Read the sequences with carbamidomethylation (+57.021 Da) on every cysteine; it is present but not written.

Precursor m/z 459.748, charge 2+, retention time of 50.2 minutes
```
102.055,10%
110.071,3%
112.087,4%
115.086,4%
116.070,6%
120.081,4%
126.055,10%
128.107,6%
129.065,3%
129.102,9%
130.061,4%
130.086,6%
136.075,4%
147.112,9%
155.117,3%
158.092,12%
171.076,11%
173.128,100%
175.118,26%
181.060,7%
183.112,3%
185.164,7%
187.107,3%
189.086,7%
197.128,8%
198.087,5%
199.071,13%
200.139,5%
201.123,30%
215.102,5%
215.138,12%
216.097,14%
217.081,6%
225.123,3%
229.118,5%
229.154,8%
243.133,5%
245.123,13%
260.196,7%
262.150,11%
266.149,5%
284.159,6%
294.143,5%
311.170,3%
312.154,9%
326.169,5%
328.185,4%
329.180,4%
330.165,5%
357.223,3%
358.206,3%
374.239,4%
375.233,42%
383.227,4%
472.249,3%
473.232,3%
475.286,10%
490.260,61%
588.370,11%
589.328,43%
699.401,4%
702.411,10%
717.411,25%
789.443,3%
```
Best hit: ESIVDLSR 0.99
Molecular formula: C38H67N11O15; Bonds covered: 7 of 7; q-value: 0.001; Protein match: U6 snRNA-associated Sm-like protein LSm7 (bma-lsm-7, A0A0J9XPL7); Precursor neutral mass: 917.481 Da; Order taken from the database: none
Marked peaks: 102.055 (a1) | 112.087 (R-17 immonium) | 158.092 (y1-17) | 173.128 (int SI-28) | 175.118 (y1) | 183.112 (int SI-18) | 187.107 (int VD-28) | 189.086 (a2) | 199.071 (b2-18) | 201.123 (int SI) | 215.102 (int VD) | 217.081 (b2) | 229.118 (int DL) | 245.123 (y2-17) | 262.150 (y2) | 312.154 (b3-18) | 328.185 (int IVD) | 330.165 (b3) | 357.223 (y3-18) | 358.206 (y3-17) | 375.233 (y3) | 472.249 (y4-18) | 473.232 (y4-17) | 490.260 (y4) | 589.328 (y5) | 702.411 (y6) | 789.443 (y7)

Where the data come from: Taxon: Brugia malayi. Conditions of this sample: material: microfilariae; time: microfilariae; treatment: PNGase F deglycosylation in 18O water; extract: total tryptic peptides (no enrichment). The peptides result from digestion with trypsin. For these measurements the instrument was Q Exactive and fragmentation was done by HCD.